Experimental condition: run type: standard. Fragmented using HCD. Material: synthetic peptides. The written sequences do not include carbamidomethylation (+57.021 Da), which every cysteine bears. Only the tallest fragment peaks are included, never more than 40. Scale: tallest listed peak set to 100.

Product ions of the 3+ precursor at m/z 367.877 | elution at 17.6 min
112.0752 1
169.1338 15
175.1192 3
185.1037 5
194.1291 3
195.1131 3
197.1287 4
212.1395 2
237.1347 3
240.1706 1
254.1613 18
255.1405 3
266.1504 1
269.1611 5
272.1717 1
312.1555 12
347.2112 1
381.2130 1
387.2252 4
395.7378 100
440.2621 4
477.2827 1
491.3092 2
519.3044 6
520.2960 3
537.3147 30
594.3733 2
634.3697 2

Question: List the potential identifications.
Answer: PVDPRPPAPR [99%]

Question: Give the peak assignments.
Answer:
y1+ 175.1192
y2+ 272.1717
y4+ 440.2621
y5+ 537.3147
y5++ 269.1611
y6++ 347.2112
y7++ 395.7378
b2+ 197.1287
b3+ 312.1555
y2-H2O+ 254.1613
y7-NH3++ 387.2252
a2+ 169.1338
internal PP 195.1131
internal PPA 266.1504
internal PRPPA 519.3044